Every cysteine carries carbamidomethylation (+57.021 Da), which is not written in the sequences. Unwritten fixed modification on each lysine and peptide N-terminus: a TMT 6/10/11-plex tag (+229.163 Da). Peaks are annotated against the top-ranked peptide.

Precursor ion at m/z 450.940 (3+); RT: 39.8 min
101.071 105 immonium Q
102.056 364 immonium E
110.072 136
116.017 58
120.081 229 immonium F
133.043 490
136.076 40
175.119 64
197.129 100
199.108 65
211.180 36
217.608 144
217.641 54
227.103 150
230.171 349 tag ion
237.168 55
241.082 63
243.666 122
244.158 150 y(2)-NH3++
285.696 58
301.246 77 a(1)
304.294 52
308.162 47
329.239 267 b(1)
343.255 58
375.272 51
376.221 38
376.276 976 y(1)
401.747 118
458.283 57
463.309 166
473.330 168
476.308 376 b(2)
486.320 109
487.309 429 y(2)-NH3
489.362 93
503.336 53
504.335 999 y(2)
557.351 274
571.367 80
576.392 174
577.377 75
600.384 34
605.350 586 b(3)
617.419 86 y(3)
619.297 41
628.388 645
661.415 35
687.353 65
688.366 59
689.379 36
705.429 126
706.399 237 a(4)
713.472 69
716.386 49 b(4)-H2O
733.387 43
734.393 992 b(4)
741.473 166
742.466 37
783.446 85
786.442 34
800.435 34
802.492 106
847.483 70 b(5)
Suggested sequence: VFEEIQK
How sure: 0.99
Close rivals: n/a
Modified residues: only the fixed ones | Molecular formula: C57[13C]8H105N11[15N]2O17 | Intensity explained: 57% | Bond coverage: 6 of 6 | Taxon: Rattus norvegicus

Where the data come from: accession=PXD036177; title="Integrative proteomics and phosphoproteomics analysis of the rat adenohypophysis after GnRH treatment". Taxonomy: Rattus norvegicus. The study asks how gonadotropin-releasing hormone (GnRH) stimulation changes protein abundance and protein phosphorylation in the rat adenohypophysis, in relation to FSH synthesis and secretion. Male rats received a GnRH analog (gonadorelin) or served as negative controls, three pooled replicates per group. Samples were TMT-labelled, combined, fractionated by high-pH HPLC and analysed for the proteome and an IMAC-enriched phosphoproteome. Sample details: material: adenohypophysis; multiplexed conditions: negative control and GnRH (gonadorelin) treated. Cleavage enzyme: trypsin. MS instrument: Q Exactive HF | fragmentation: HCD.